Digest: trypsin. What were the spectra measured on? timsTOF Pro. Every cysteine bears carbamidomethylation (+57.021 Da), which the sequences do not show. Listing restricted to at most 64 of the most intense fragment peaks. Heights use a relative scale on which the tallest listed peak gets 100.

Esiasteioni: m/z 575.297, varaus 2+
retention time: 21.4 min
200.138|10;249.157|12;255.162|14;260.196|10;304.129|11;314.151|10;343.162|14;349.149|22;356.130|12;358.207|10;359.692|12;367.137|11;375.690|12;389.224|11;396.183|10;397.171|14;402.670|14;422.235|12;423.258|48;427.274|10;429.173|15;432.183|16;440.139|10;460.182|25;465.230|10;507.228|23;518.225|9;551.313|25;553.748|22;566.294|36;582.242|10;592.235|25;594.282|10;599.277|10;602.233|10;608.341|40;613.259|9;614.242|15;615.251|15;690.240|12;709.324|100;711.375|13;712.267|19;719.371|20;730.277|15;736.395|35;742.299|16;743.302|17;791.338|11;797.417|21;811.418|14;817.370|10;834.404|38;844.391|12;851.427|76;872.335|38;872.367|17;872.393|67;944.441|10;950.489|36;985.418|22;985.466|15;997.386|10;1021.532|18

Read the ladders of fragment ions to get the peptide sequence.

From precursor m/z 575.297 and charge 2+, the neutral mass comes to 1148.579 Da.

y series, C-terminal residue first, counted from water plus a proton (19.018):
y2 260.196: +241.178 = a gap, perhaps K + L/I
y3 423.258: +163.062 = Y
y4 551.313: +128.055 = Q
y5 608.341: +57.028 = G
y6 736.395: +128.054 = Q
y7 851.427: +115.032 = D
y8 950.489: +99.062 = V
y9 1021.532: +71.043 = A
The whole peptide (MH+) lies 128.05 above the last y ion, matching Q

Combined: QAVDQGQY<241.178>. These steps give only the mass of each gap.

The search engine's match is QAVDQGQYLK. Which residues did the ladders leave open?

- LK: calculated 241.179, observed 241.178
Total: 1148.583 Da calculated, 1148.579 Da from the precursor.

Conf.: 0.99
Peak identities:
  709.324 b7-18
  851.427 y7
  872.393 b8-18
  423.258 y3
  608.341 y5
  834.404 y7-17
  566.294 p-18^2+
  950.489 y8
  736.395 y6
  551.313 y4
  349.149 internal-GQY
  719.371 y6-17
  1021.532 y9
  985.466 b9-18
  429.173 internal-DQGQ
  397.171 b4-17
  343.162 internal-VDQ
  260.196 y2
  396.183 b4-18
  582.242 b6-17
  599.277 b6